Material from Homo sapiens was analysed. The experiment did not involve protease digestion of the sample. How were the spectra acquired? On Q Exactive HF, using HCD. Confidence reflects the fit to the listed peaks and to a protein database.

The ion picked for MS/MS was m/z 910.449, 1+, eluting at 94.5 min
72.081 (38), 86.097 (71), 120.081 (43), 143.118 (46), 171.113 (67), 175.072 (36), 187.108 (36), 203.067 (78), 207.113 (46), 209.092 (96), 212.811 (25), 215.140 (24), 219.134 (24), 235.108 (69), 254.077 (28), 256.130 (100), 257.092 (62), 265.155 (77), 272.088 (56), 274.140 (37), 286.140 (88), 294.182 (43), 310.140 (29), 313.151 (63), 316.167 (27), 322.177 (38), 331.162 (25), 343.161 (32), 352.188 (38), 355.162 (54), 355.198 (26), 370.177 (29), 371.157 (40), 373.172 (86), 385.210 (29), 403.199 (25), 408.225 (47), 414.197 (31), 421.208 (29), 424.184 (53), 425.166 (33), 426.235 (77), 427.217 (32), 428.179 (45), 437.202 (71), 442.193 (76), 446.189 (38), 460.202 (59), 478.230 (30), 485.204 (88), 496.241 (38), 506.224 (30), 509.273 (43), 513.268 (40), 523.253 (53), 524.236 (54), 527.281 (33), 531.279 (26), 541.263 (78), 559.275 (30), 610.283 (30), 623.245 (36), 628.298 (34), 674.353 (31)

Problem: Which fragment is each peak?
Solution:
m/z 265.155: y2 +FV
m/z 352.188: y3 +S
m/z 171.113: b2 +GL
m/z 286.140: b3 +D
m/z 373.172: b4 +S
m/z 460.202: b5 +S
m/z 559.275: b6 +V
m/z 355.162: b4-H2O
m/z 442.193: b5-H2O
m/z 541.263: b6-H2O
m/z 628.298: b7-H2O
m/z 143.118: a2
m/z 531.279: a6
m/z 256.130: int(SSV-H2O)
m/z 274.140: int(SSV)
m/z 421.208: int(SVSF)
m/z 72.081: immonium V
m/z 86.097: immonium L/I
m/z 120.081: immonium F

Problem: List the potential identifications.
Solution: GLDSSVSFV
Reliability: 90%